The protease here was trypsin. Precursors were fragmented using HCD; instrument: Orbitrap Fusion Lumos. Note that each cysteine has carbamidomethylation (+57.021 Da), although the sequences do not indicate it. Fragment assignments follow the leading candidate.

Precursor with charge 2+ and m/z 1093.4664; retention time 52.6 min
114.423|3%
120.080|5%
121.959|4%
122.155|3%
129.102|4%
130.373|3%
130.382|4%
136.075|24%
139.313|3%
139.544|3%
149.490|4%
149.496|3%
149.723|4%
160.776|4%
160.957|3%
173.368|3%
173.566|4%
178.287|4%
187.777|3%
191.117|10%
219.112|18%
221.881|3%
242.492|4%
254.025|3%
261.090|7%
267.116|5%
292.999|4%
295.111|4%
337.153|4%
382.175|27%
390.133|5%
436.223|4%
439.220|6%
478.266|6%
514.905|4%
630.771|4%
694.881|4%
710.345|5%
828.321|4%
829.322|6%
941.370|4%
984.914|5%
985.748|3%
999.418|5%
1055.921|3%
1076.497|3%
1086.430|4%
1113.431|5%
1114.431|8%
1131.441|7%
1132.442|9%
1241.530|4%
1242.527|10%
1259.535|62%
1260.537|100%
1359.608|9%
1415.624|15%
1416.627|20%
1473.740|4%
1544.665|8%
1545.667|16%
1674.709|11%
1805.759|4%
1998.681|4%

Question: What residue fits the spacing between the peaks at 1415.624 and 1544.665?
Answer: The distance between the peaks is 129.041, which fits the residue mass of glutamate (E), 129.043.

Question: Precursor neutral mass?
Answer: 2184.918 Da, obtained as 2 × (m/z − 1.00728).

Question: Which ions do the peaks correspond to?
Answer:
| m/z | ion |
|---|---|
| 439.22 | y3 |
| 710.35 | y5 |
| 999.42 | y7 |
| 1259.54 | y9 |
| 1415.62 | y11 |
| 1544.67 | y12 |
| 219.11 | b2 |
| 382.18 | b3 |
| 828.32 | b7 |
| 129.10 | y1-H2O |
| 1241.53 | y9-H2O |
| 191.12 | a2 |
| 390.13 | MEE internal |
| 120.08 | F immonium |
| 136.08 | Y immonium |
| 1416.63 | y11 M+1 |

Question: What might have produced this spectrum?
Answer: AFYMEEGVPYCERDYEK
How sure: 0.99

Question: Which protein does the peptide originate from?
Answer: PDZ and LIM domain protein 7 (PDLIM7, Q9NR12), residues 378 to 394.